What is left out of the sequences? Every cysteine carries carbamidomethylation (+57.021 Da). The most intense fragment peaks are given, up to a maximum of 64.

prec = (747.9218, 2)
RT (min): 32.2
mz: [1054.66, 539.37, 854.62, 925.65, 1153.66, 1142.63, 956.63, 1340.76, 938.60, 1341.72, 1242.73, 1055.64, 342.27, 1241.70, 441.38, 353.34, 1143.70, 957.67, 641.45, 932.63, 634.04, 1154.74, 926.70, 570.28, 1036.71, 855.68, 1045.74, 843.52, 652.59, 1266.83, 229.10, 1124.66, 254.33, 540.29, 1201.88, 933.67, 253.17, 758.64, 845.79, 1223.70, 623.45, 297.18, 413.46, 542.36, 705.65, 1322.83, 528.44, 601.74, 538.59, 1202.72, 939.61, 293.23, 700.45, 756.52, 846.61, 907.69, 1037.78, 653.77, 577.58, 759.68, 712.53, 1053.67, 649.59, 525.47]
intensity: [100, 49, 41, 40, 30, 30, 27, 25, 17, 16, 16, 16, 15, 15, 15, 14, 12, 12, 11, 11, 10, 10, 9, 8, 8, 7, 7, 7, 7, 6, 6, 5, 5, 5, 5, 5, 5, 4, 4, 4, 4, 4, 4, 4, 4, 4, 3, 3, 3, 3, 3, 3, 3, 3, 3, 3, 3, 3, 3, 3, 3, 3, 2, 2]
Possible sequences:
#1 DILVEADSLWVVK[Label:13C(6)15N(2)] (near certain, 99%)
Modified residues: a heavy SILAC label on K13
Bonds covered: 11 of 12
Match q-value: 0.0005
From protein: Serine/threonine-protein kinase 38 (Stk38, Q91VJ4)
Protein positions: 139-151
Species: Mus musculus
Order not shown by the fragments: D1-I2
Ion assignments: {"y2": 254.33, "y3": 353.34, "y4": 539.37, "y5": 652.59, "y7": 854.62, "y8": 925.65, "y9": 1054.66, "y10": 1153.66, "y10++": 577.58, "y11": 1266.83, "y11++": 634.04, "b2": 229.10, "b3": 342.27, "b4": 441.38, "b5": 570.28, "b6": 641.45, "b7": 756.52, "b8": 843.52, "b9": 956.63, "b10": 1142.63, "b11": 1241.70, "b12": 1340.76, "y8-H2O": 907.69, "y9-H2O": 1036.71, "b6-H2O": 623.45, "b9-H2O": 938.60, "b10-H2O": 1124.66, "b11-H2O": 1223.70, "b12-H2O": 1322.83, "a4": 413.46, "a5": 542.36, "y4 iso1": 540.29, "y5 iso1": 653.77, "y7 iso1": 855.68, "y8 iso1": 926.70, "b9-H2O iso1": 939.61, "b9 iso1": 957.67, "y9-H2O iso1": 1037.78, "y9 iso1": 1055.64, "b10 iso1": 1143.70, "y10 iso1": 1154.74, "b12 iso1": 1341.72}

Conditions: Material from Mus musculus was analysed. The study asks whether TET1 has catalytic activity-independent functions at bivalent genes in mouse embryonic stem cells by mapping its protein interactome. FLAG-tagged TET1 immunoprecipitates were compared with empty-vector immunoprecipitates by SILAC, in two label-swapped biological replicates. The sample: material: embryonic stem cells; silac mix: empty vector IP (light) vs Tet1 FLAG IP (heavy). The sample was digested using trypsin. Instrument used: LTQ Orbitrap Velos. Fragmentation used: CID. Fragment tolerance: 0.5 m/z.